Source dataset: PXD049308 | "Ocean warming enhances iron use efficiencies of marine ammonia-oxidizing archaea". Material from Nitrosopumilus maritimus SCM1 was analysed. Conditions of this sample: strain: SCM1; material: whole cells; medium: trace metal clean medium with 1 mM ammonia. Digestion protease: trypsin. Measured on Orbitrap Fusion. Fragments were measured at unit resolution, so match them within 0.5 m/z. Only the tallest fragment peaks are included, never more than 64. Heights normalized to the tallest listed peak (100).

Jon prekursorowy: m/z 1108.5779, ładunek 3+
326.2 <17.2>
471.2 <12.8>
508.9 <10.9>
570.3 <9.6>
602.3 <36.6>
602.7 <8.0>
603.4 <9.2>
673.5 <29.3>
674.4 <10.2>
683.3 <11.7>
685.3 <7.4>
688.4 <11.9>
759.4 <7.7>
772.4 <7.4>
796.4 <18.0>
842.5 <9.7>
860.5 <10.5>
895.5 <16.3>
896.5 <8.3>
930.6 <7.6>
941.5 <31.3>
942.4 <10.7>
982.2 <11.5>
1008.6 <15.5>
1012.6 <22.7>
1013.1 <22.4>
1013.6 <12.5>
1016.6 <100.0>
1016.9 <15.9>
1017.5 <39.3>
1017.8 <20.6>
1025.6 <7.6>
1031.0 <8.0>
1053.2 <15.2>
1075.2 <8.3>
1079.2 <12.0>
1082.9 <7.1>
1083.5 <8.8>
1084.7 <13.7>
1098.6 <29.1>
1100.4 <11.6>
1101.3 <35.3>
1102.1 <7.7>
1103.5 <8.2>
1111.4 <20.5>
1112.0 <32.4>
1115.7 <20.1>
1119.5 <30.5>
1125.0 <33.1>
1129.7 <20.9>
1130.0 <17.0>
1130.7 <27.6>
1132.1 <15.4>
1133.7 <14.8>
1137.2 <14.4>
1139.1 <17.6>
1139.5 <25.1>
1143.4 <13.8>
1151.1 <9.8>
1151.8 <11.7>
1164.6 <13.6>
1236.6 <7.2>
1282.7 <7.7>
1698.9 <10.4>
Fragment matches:
m/z 1016.6: y10
m/z 602.3: y6
m/z 941.5: b10-H2O
m/z 673.5: y7
m/z 1012.6: y19²⁺
m/z 1129.7: y11
m/z 688.4: b7
m/z 982.2: b19-H2O²⁺
m/z 508.9: y10²⁺
m/z 942.4: b10-H2O isotope
m/z 860.5: b9
m/z 1698.9: y16
m/z 674.4: y7 isotope
m/z 842.5: b9-H2O
m/z 759.4: b8
m/z 1282.7: b13-H2O
m/z 772.4: y8
Putative IDs: {"DALSSDVATVIDIPIDPEEDVLPFVAPGTSLK": "very likely, 90%"}
Molecular formula: C149H239N33O52
Monoisotopic mass: 3322.7072 Da
Precursor mass error: +1.4 ppm
Bonds covered: 10 of 31
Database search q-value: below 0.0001
Precursor neutral mass: 3322.712 Da